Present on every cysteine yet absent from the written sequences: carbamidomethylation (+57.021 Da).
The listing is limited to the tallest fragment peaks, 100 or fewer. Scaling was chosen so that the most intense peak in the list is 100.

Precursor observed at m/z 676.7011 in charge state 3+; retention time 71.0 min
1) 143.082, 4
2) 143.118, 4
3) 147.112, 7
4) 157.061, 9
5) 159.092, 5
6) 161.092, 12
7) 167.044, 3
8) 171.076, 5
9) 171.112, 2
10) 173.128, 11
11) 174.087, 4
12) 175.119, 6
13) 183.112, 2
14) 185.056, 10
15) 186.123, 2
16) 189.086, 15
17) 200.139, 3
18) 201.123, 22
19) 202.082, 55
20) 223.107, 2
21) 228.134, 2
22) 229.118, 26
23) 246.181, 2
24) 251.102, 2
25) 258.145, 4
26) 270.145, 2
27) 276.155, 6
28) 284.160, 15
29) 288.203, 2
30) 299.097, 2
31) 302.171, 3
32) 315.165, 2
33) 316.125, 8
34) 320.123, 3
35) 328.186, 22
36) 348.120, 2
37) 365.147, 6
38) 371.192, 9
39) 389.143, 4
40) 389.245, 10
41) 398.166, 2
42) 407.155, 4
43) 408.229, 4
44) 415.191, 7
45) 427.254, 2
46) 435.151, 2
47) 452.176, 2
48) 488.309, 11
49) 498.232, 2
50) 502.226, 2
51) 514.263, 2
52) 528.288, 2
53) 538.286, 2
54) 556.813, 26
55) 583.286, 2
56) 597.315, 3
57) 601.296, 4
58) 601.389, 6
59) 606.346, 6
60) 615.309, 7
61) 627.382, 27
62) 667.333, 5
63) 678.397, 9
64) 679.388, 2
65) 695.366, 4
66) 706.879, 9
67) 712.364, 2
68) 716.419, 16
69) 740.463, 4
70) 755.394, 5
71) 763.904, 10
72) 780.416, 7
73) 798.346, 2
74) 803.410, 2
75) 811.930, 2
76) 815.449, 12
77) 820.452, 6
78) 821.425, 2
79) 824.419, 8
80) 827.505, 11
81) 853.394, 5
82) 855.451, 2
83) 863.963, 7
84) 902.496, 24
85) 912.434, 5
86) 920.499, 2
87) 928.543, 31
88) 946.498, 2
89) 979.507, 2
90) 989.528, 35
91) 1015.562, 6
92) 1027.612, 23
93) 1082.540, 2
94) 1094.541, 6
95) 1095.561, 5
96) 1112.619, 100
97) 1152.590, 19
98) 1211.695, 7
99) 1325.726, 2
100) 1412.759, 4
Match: TSLSLNSNVPSLHNYLLR
Match confidence: 0.99
PTMs: none
Calculated mass: 2027.0800 Da
Intensity explained: 40%
Bond coverage: 14 of 17
Protein: Coatomer subunit alpha (A0A7M7H8T3)
Residues: 965-982
Protein's organism: Nasonia vitripennis
Peak assignments: 161.092 is a2, 171.076 is b2-H2O, 175.119 is y1, 189.086 is b2, 284.160 is b3-H2O, 288.203 is y2, 302.171 is b3, 315.165 is internal-SLN, 316.125 is internal-NSN, 371.192 is b4-H2O, 408.229 is y6²⁺, 415.191 is internal-NSNV, 556.813 is y9²⁺, 606.346 is y10²⁺, 667.333 is b13-NH3²⁺, 678.397 is y5, 706.879 is y12²⁺, 755.394 is y13-NH3²⁺, 763.904 is y13²⁺, 811.930 is y14-NH3²⁺, 815.449 is y6, 820.452 is y14²⁺, 855.451 is y15-NH3²⁺, 863.963 is y15²⁺, 920.499 is y16²⁺, 928.543 is y7, 1015.562 is y8, 1082.540 is b11-H2O, 1112.619 is y9, 1211.695 is y10, 1325.726 is y11, 1412.759 is y12

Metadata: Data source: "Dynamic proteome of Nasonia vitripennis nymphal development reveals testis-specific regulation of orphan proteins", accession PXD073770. Taxon: Nasonia vitripennis. The protease here was trypsin. Source instrument: Q Exactive HF.